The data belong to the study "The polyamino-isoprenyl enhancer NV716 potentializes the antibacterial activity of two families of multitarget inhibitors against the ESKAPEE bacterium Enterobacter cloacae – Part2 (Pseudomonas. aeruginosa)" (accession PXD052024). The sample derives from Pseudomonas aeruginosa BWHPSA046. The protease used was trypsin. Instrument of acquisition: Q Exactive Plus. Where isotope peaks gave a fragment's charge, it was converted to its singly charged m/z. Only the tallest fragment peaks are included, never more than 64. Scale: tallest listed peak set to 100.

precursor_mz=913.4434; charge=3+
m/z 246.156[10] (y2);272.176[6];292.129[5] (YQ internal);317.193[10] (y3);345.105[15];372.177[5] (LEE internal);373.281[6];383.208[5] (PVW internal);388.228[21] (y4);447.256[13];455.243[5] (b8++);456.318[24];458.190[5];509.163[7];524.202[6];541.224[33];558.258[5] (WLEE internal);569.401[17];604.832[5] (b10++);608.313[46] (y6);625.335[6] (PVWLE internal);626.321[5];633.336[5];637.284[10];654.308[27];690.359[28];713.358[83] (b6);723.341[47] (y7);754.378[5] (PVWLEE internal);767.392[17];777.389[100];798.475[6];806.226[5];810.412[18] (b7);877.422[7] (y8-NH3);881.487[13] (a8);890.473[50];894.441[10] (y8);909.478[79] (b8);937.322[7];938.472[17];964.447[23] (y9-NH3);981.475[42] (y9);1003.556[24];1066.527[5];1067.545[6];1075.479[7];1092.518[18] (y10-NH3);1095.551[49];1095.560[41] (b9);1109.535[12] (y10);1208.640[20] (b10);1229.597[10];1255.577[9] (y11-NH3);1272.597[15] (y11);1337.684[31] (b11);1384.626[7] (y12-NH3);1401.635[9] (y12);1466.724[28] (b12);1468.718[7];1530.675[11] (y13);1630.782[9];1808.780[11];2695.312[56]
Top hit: LREDAQPVWLEEYQSK[Carbamyl]DGYAAAR (very likely, 90%)
Mods: carbamylation on K16
Elemental formula: C120H180N34O40
Theoretical neutral mass: 2737.3096 Da
Intensity explained: 52%
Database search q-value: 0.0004
From protein: NADH-quinone oxidoreductase subunit F (nuoF, Q9I0J7)
Observed mass: 2737.308 Da
Residues the ladder does not order: L1-Q6, G18-Y19, A22-R23